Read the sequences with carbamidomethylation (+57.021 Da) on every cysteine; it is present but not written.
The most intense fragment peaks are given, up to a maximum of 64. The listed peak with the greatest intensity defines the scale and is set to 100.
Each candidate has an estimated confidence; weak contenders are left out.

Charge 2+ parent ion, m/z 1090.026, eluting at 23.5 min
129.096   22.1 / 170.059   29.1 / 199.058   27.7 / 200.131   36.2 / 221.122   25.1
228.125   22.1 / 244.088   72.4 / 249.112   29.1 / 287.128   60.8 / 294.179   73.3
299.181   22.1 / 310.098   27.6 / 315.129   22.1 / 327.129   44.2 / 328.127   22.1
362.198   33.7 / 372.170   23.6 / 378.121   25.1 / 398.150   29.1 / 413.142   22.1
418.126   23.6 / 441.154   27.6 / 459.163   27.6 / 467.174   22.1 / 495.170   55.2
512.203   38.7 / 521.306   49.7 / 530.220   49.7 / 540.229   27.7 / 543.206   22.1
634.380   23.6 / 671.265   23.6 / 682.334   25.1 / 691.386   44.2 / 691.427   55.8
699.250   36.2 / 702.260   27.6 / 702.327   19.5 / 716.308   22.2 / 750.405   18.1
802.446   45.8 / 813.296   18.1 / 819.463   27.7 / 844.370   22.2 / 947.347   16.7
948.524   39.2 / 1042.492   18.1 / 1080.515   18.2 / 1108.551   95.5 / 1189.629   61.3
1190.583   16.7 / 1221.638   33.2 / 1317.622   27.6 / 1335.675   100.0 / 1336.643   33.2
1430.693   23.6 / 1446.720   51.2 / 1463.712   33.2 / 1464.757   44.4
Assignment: DQTNAWQNLCEQGLNLFK
Certainty: 90%
Mods: only the fixed ones
Molecular formula: C94H143N27O31S
Cleavages seen: 12 of 17
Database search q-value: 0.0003
Peak labels: {"b(2)": 244.09, "y(2)": 294.18, "internal-EQG": 315.13, "b(3)-18": 327.13, "b(5)-18": 512.20, "y(4)": 521.31, "b(5)": 530.22, "y(5)": 634.38, "y(6)": 691.43, "b(6)": 716.31, "y(7)-17": 802.45, "y(7)": 819.46, "b(7)": 844.37, "y(8)": 948.52, "y(9)": 1108.55, "y(10)": 1221.64, "y(11)": 1335.68, "y(12)-17": 1446.72, "y(12)": 1463.71}

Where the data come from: Proteolysis: trypsin.